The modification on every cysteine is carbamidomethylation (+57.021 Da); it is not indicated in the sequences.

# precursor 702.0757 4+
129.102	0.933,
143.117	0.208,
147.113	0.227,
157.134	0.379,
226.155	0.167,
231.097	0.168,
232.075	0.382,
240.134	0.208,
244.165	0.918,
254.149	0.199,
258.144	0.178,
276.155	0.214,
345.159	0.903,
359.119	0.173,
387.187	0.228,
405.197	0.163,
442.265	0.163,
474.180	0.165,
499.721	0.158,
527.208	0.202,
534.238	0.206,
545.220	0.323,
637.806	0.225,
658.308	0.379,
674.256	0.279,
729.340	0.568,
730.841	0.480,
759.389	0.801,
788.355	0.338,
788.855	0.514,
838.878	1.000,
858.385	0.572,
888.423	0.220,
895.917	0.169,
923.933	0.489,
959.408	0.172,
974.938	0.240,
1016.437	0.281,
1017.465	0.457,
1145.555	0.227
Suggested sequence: ALKDDDAETGLTDGEEKEEPKEEEK (secure)
Modified residues: none
Precursor mass error: +0.5 ppm
Share of listed intensity explained: 68%
Bonds covered: 17 of 24
Protein: Synaptotagmin-1 (SYT1, P21579)
Species: Homo sapiens
Order not fixed by the main ion series: A1-D6, G14-E15, P20-K21
Annotated peaks: {"y1": 147.113, "y2": 276.155, "y3": 405.197, "y4": 534.238, "y6": 759.389, "y7": 888.423, "y8": 1017.465, "y9": 1145.555, "y10++": 637.806, "y12++": 730.841, "y13++": 788.355, "y14++": 838.878, "y16++": 923.933, "b6": 658.308, "b7": 729.340, "b8": 858.385, "b10": 1016.437, "y1-H2O": 129.102, "y2-H2O": 258.144, "y3-H2O": 387.187, "b10-H2O++": 499.721, "a2": 157.134, "int. PK": 226.155, "int. ET": 231.097, "int. KDDD": 474.180, "y13++ isotope": 788.855}

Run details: Taxonomy: Homo sapiens. Experimental condition: clinical group: histologically normal; time: adult; material: retina; extract: basic reversed-phase peptide fractionation; method: basic reversed-phase fractionation, LTQ Orbitrap Elite; fraction: 09. MS2 fragmentation method: HCD.